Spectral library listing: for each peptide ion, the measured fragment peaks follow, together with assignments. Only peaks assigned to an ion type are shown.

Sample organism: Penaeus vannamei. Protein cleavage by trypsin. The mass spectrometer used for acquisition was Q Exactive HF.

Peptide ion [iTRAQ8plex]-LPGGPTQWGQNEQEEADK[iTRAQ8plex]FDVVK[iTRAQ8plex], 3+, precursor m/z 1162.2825
BEGIN PEAKS
159.091 3 = immonium W
390.296 17 = a1
418.291 100 = b1
451.312 31 = y1
538.261 5 = int(PGGPTQ)
550.382 9 = y2
572.365 2 = b3
629.392 3 = b4
649.448 11 = y3
672.424 9 = y6^2+
764.478 5 = y4
765.466 3 = y8^2+
911.559 4 = y5
955.562 3 = b7
1172.615 3 = y15^2+
1265.636 2 = y16^2+
1343.849 3 = y6
1534.283 11 = y22^2+
END PEAKS
Certainty: very high, 99%